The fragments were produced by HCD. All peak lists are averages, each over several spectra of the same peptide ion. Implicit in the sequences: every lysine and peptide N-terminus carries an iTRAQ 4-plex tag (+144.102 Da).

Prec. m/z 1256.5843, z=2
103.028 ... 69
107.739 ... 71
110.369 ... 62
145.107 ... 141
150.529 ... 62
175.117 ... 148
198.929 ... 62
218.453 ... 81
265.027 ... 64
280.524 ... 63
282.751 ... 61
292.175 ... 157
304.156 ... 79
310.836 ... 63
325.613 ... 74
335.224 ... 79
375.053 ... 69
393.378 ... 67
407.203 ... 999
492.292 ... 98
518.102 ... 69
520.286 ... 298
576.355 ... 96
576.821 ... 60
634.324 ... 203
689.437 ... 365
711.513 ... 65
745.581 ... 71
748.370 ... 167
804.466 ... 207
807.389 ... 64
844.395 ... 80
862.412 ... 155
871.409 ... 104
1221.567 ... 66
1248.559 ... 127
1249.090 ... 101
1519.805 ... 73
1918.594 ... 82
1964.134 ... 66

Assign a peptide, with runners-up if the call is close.
FDINNNMNNNEEDDIKER, 99%

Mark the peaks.
b2 (407.20), y4 (689.44), b3 (520.29), y5 (804.47), b4 (634.32), b5 (748.37), b1 (292.18), b6 (862.41), y1 (175.12), tag ion (145.11), a3 (492.29), y3 (576.36), b6-H2O (844.40), y2 (304.16)

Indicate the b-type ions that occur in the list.
b1, b2, b3, b4, b5 and b6.

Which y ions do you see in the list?
y1, y2, y3, y4 and y5.